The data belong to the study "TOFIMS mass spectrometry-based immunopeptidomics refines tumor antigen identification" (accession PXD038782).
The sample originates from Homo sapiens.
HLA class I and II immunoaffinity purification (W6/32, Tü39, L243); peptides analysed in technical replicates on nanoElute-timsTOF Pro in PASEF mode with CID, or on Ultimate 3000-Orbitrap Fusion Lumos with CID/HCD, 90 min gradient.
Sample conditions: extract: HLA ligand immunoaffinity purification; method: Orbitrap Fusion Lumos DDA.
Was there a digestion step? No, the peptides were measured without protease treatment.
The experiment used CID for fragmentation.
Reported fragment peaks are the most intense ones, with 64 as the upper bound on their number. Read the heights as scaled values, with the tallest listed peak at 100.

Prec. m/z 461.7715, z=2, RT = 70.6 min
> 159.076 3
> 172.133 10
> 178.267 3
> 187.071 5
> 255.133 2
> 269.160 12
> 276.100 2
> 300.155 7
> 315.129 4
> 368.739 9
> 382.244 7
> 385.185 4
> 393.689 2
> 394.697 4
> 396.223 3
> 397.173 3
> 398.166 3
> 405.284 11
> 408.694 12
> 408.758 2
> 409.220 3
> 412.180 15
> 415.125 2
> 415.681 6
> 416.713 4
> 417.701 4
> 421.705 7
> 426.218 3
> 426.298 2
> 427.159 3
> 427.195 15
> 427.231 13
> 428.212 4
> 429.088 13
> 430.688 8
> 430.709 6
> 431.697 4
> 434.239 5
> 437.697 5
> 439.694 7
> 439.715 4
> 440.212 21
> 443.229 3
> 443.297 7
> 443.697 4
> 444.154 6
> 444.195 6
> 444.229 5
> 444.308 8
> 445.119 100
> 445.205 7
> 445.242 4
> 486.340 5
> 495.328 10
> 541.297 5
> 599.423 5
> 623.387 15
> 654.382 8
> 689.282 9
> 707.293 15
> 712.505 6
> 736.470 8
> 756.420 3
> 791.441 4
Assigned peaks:
  269.160 y2
  382.244 y3
  495.328 y4
  623.387 y5
  736.470 y6
  368.739 y6^2
  187.071 b2
  300.155 b3
  428.212 b4
  541.297 b5
  654.382 b6
  791.441 b7
  396.223 b7^2
  159.076 a2
Likeliest peptide: DALQILHI [firm, 99%]
Modifications: none; Formula: C42H71N11O12; Theoretical neutral mass: 921.5284 Da; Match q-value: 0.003